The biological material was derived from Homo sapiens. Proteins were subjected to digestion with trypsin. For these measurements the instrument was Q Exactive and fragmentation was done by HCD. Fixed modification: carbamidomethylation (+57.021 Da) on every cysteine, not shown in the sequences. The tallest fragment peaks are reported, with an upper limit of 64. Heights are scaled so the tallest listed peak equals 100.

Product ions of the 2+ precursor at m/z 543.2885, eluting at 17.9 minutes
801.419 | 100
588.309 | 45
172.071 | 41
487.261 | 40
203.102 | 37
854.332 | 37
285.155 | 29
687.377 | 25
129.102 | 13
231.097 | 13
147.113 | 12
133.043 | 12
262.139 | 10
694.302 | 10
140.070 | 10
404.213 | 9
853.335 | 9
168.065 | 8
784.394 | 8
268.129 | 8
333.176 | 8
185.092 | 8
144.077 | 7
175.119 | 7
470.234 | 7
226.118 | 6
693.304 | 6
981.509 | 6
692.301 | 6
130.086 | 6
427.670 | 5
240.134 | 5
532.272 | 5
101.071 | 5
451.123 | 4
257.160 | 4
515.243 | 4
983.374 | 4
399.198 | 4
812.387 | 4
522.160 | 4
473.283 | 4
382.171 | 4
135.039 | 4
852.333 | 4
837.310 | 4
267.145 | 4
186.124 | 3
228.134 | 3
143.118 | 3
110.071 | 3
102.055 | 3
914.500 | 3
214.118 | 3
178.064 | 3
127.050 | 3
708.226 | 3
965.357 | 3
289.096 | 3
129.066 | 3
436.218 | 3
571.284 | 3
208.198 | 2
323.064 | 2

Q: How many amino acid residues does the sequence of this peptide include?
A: 10 residues long.

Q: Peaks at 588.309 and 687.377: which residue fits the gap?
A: The interval measures 99.068 and matches valine (V), residue mass 99.068.

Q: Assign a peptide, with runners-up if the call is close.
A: NGINVTPSQR (prob. 99%)

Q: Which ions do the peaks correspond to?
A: y_7 at 801.419, y_5 at 588.309, b_2 at 172.071, y_4 at 487.261, b_3 at 285.155, y_6 at 687.377, y_7-NH3 at 784.394, b_3-NH3 at 268.129, internal PS at 185.092, a_2 at 144.077, y_1 at 175.119, y_4-NH3 at 470.234, imm Q at 101.071, a_3 at 257.160, b_4 at 399.198, b_4-NH3 at 382.171, b_3-H2O at 267.145, internal NV-CO at 186.124, internal IN at 228.134, y_8 at 914.500, internal NV at 214.118, y_5-NH3 at 571.284